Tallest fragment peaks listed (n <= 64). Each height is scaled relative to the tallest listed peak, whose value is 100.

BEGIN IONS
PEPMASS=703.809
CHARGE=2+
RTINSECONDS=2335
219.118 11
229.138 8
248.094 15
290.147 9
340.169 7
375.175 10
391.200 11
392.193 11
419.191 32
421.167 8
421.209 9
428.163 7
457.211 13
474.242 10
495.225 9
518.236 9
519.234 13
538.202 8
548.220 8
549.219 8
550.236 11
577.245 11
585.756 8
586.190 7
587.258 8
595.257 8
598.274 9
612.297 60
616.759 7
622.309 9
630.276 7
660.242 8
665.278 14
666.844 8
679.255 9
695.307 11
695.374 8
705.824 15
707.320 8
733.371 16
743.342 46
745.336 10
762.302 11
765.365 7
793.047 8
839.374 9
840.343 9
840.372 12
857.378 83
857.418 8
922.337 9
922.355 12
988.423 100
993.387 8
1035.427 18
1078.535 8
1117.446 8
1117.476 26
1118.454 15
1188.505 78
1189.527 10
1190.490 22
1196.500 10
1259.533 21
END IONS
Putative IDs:
* FAAEMNMTNSYK - 99%
Elemental formula: C60H91N15O20S2
Calculated monoisotopic mass: 1405.6006 Da
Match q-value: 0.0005
Measured neutral mass: 1405.603 Da
Assigned peaks: 290.147: b(3), 391.200: a(4), 419.191: b(4), 550.236: b(5), 585.756: y(10)-H2O++, 612.297: y(5), 630.276: y(11)++, 695.307: prec-NH3++, 743.342: y(6), 839.374: y(7)-H2O, 840.343: y(7)-NH3, 857.378: y(7), 988.423: y(8), 993.387: b(9)-NH3, 1117.476: y(9), 1188.505: y(10), 1259.533: y(11)

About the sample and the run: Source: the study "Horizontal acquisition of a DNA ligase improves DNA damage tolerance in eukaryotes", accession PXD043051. Taxonomy: Adineta vaga. Experimental condition: material: whole animal soluble protein extract. The peptides result from digestion with trypsin. Instrument used: timsTOF Pro.